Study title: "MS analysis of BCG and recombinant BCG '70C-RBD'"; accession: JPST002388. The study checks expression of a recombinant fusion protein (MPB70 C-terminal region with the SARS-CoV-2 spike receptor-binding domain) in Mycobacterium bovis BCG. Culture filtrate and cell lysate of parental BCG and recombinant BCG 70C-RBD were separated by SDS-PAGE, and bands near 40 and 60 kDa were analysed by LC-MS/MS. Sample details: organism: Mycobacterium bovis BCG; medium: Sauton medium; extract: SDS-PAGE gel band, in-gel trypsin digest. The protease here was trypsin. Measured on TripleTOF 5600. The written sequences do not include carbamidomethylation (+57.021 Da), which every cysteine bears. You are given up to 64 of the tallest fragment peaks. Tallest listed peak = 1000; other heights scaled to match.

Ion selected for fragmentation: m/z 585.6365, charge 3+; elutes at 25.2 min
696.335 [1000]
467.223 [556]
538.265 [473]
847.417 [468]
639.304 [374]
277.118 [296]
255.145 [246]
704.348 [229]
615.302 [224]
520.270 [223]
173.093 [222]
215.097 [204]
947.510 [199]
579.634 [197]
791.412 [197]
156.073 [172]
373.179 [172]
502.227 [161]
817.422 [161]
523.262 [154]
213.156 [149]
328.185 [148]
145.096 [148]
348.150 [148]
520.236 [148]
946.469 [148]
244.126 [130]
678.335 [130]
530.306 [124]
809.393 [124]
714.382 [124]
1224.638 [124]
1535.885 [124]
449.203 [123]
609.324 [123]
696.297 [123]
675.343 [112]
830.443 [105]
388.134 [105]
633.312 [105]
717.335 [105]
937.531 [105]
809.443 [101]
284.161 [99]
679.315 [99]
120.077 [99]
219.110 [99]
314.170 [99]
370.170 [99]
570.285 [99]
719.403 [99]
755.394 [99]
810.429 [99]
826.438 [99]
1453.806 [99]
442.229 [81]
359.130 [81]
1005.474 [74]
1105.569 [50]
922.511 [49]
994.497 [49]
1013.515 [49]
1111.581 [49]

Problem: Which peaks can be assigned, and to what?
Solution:
F immonium 120.077
a2+ 145.096
y1+ 156.073
b2+ 173.093
IV internal 213.156
VD internal 215.097
AF internal 219.110
b3+ 244.126
y2+ 255.145
FE internal 277.118
VDV internal 314.170
IVD internal 328.185
AFE internal 348.150
y3+ 370.170
b4-H2O+ 373.179
y4-H2O+ 449.203
y4+ 467.223
b5-H2O+ 502.227
b5+ 520.236
y5+ 538.265
precursor-H2O+++ 579.634
y12-H2O++ 609.324
b6-H2O+ 615.302
b6+ 633.312
y6+ 639.304
y7-H2O+ 678.335
y7+ 696.335
b7-H2O+ 714.382
y8-H2O+ 791.412
y8+ 809.393
b8+ 847.417
b9+ 946.469
y10-H2O+ 1005.474

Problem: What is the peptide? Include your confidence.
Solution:
#1 TAAFEIVDVLGTAPDVH: near certain, 99%

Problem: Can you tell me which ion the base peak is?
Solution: m/z 696.335 is due to y7+, that is, the last 7 residues (GTAPDVH), charge 1+.

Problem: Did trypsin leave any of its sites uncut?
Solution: No missed cleavages.

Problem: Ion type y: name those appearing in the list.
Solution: y1, y2, y3, y4, y5, y6, y7 and y8.